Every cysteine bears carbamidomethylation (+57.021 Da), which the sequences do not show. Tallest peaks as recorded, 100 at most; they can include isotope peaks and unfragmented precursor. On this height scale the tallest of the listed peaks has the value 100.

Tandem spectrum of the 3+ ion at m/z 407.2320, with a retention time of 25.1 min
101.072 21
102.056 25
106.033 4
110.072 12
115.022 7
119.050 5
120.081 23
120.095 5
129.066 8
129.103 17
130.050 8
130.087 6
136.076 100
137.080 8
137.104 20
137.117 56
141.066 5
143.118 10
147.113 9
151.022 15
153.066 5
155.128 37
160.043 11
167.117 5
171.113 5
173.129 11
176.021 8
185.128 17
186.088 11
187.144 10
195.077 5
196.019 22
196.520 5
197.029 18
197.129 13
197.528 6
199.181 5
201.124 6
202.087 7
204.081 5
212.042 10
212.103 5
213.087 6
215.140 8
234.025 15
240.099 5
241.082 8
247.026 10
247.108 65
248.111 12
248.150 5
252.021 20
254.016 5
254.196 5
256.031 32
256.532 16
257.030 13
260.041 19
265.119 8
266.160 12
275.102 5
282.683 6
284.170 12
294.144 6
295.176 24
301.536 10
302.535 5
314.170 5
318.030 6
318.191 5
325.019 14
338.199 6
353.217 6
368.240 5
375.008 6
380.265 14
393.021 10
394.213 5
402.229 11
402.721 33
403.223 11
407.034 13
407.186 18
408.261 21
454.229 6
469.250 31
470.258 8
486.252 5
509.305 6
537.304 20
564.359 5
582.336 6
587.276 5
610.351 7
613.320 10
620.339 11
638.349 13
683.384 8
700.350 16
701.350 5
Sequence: R[+10.0083]QLETLGQEK[+8.0142]
Chance of being right: 0.99
Mods: a heavy SILAC label on R1 and a heavy SILAC label on K10
Chemical formula: C38[13C]12H88N10[15N]6O18
Precursor mass error: +4.5 ppm
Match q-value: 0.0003
Protein match: Keratin, type II cytoskeletal 8 (KRT8, P05787)
Residues: 149-158
Residues whose order the peaks leave open: R1-Q2, L3-E4, G7-Q8
Fragment assignments: 155.13 is y1, 284.17 is y2, 469.25 is y4, 582.34 is y5, 683.38 is y6, 295.18 is b2, 537.30 is b4, 638.35 is b5, 137.12 is y1-H2O, 266.16 is y2-H2O, 620.34 is b5-H2O, 380.27 is a3, 509.31 is a4, 101.07 is Imm-Q, 102.06 is Imm-E, 470.26 is y4 iso1

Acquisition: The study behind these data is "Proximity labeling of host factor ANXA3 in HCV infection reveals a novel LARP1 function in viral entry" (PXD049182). Sample conditions: organism: Homo sapiens; hepatitis C virus; strain: Huh7.5; material: cell lysate streptavidin pull-down; extract: biotinylated proteins, streptavidin enrichment, in-gel trypsin digest. Digestion protease: trypsin. Acquired on Q Exactive with HCD.